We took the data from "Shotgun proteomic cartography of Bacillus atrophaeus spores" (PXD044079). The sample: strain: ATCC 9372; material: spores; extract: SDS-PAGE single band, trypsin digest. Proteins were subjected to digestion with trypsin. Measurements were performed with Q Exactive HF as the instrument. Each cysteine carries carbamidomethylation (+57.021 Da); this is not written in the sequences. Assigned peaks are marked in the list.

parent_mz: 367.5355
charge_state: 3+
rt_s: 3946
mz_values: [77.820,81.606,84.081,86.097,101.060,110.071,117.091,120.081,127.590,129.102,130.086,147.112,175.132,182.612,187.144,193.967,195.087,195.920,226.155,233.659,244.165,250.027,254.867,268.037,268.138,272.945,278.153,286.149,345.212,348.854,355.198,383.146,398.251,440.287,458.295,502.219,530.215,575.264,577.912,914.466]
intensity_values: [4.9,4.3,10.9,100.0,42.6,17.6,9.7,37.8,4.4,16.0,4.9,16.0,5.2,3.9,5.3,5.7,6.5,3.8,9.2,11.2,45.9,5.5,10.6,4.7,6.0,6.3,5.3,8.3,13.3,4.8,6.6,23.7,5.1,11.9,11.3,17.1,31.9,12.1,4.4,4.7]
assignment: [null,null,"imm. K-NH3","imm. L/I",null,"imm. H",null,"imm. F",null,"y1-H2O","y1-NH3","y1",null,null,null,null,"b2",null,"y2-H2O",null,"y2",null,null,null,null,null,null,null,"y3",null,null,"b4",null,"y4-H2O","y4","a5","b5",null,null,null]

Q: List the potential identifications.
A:
- HGMGFILTPK: 0.99